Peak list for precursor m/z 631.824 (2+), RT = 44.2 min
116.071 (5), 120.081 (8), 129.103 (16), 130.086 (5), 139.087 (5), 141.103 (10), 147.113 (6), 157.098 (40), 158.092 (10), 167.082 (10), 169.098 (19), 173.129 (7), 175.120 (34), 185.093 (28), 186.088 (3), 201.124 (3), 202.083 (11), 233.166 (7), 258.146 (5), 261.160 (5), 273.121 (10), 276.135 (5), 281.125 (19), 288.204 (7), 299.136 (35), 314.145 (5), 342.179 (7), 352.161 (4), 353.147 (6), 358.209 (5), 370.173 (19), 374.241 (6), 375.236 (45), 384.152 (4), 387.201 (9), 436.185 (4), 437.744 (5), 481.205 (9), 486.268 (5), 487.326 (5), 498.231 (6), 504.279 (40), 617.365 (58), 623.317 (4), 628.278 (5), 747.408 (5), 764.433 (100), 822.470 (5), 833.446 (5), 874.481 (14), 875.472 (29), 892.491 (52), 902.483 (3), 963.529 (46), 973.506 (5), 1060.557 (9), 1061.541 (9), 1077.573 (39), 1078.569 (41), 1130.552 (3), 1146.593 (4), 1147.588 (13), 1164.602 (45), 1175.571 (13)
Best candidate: PSNAQFLESIR picked at isotope +1, fairly high, 90%
Elemental formula: C55H88N16O18 | Bond coverage: 10 of 10 | Taxon: Homo sapiens | Measured neutral mass: 1261.633 Da (M+1 peak)
Matched peaks:
116.071 5 n/a
120.081 8 imm(F)
129.103 16 n/a
130.086 5 n/a
139.087 5 n/a
141.103 10 n/a
147.113 6 n/a
157.098 40 a2
158.092 10 y1-NH3
167.082 10 b2-H2O
169.098 19 n/a
173.129 7 internal-SI-CO
175.120 34 y1
185.093 28 b2
186.088 3 internal-NA
201.124 3 internal-SI
202.083 11 internal-SN
233.166 7 internal-FL-CO
258.146 5 n/a
261.160 5 internal-FL
273.121 10 internal-SNA
276.135 5 internal-QF
281.125 19 b3-H2O
288.204 7 y2
299.136 35 b3
314.145 5 internal-NAQ
342.179 7 a4
352.161 4 b4-H2O
353.147 6 b4-NH3
358.209 5 y3-NH3
370.173 19 b4
374.241 6 n/a
375.236 45 y3
384.152 4 n/a
387.201 9 n/a
436.185 4 n/a
437.744 5 y7-H2O(2+)
481.205 9 b5-NH3
486.268 5 y4-H2O
487.326 5 n/a
498.231 6 b5
504.279 40 y4
617.365 58 y5
623.317 4 n/a
628.278 5 b6-NH3
747.408 5 y6-NH3
764.433 100 y6
822.470 5 n/a
833.446 5 n/a
874.481 14 y7-H2O
875.472 29 y7-NH3
892.491 52 y7
902.483 3 n/a
963.529 46 y8
973.506 5 n/a
1060.557 9 n/a
1061.541 9 n/a
1077.573 39 y9
1078.569 41 y9 M+1
1130.552 3 n/a
1146.593 4 y10-H2O
1147.588 13 y10-NH3
1164.602 45 y10
1175.571 13 n/a

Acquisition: The biological material was derived from Homo sapiens. Fragmentation method: HCD.